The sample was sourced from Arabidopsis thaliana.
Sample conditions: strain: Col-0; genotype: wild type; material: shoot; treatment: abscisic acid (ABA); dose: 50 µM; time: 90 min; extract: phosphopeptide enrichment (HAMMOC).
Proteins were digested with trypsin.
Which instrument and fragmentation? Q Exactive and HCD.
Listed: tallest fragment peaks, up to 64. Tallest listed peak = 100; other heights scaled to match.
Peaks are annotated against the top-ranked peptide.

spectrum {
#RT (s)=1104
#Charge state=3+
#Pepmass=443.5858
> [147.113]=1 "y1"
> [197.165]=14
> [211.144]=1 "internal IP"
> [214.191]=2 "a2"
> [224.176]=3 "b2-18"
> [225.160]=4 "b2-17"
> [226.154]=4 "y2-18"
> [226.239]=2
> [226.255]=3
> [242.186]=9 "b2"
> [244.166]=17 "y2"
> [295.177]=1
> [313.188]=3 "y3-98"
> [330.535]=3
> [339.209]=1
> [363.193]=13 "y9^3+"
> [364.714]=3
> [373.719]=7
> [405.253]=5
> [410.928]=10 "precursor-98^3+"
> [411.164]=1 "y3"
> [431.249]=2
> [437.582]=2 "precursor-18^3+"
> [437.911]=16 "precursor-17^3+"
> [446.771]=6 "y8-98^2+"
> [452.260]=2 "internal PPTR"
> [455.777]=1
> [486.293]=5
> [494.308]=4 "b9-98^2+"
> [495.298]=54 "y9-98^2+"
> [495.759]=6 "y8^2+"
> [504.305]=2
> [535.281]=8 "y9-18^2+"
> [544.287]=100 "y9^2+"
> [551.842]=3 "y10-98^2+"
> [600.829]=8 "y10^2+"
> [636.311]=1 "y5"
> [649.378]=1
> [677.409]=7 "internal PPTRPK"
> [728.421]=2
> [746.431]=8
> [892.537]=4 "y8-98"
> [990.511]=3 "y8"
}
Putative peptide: KIPPTRPKS(ph)PK
Match confidence: 99%
PTMs: phosphorylation on S9
Formula: C57H102N17O17P
Theoretical neutral mass: 1327.7377 Da
Cleavages seen: 7 of 10
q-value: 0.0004
Observed mass: 1327.736 Da
Residues the ladder does not order: P4-R6, P7-K8